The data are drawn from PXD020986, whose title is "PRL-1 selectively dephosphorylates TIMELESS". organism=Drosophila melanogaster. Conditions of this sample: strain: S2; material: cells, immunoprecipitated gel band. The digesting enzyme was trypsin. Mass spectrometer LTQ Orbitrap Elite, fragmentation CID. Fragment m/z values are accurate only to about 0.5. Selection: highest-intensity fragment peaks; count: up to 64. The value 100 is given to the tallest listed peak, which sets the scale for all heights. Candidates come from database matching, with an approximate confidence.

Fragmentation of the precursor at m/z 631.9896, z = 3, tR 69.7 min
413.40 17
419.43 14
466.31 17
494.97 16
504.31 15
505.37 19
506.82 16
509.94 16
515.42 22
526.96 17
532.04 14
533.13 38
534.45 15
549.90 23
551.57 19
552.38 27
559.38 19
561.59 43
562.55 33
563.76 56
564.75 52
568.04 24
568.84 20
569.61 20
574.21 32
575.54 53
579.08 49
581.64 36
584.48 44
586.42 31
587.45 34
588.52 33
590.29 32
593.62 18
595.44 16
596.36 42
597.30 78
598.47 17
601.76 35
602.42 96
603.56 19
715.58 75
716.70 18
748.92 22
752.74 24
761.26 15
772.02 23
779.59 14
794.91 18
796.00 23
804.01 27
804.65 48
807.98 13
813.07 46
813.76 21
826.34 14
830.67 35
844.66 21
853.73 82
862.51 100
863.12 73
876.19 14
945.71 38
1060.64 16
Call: GLVQHTPTDDDIS[Formyl]NLLK
Confidence: 65%
Neutral mass: 1892.947 Da
Annotated peaks:
533.13	b10++
575.54	y15+++
581.64	y10++
590.29	b11++
602.42	y5
603.56	y5 isotope
715.58	y6
716.70	y6 isotope
748.92	y13++
813.07	y14++
830.67	y7
862.51	y15++
945.71	y8
1060.64	y9